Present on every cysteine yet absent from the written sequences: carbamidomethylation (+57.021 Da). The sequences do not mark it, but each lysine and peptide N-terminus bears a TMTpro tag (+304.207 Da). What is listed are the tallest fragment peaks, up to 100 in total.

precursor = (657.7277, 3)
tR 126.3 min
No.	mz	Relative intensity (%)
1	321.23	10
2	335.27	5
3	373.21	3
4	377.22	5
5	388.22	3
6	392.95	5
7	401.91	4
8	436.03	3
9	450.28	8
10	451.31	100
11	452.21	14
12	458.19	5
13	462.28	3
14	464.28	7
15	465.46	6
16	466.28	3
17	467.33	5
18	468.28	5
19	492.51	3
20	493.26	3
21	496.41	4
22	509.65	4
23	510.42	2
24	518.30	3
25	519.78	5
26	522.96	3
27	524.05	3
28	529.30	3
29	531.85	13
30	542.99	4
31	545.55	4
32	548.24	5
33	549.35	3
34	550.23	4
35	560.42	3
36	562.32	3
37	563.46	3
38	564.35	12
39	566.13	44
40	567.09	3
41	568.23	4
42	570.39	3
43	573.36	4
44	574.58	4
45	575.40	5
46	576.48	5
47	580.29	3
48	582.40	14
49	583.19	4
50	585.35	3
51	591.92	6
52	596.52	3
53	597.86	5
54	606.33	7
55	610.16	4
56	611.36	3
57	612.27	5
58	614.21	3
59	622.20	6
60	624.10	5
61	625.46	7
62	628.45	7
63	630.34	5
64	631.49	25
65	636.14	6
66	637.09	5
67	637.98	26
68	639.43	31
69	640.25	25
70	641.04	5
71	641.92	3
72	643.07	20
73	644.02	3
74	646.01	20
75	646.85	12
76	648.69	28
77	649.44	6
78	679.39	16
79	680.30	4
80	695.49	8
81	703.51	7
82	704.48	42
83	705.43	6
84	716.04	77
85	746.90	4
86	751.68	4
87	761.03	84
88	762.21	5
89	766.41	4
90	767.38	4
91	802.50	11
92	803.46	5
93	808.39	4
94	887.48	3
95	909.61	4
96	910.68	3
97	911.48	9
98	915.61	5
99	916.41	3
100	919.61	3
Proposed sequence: IIATVLM[+15.9949]TEDIK (confidence 0.99)
PTMs: oxidation on M7 | Bond coverage: 8 of 11 | Protein match: Eukaryotic translation initiation factor 4 gamma 1 (EIF4G1, Q04637) | Protein positions: 715-726 | Organism: Homo sapiens | Neutral mass: 1970.161 Da
Peak labels:
y1 451.31
y1 isotope 452.21
b7++ 531.85
y2 564.35
b8++ 582.40
b9-H2O++ 637.98
y3 679.39
y3 isotope 680.30
b10-H2O++ 695.49
b4 703.51
b10++ 704.48
b11++ 761.03
b5 802.50
b5 isotope 803.46
y4 808.39
b6 915.61
b6 isotope 916.41

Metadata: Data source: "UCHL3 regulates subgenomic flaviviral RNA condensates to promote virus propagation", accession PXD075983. The sample was taken from Homo sapiens. The sample: strain: HEK293; material: streptavidin pulldown of cell lysate; extract: biotinylated proteins (BASU proximity labelling, streptavidin enrichment); mixed conditions: ZIKV sfRNA-BoxB or control RNA motif, Zika virus or mock infection. Cleaved with trypsin. Acquired on Q Exactive HF with CID. The fragment scans are low resolution (about ±0.5 m/z).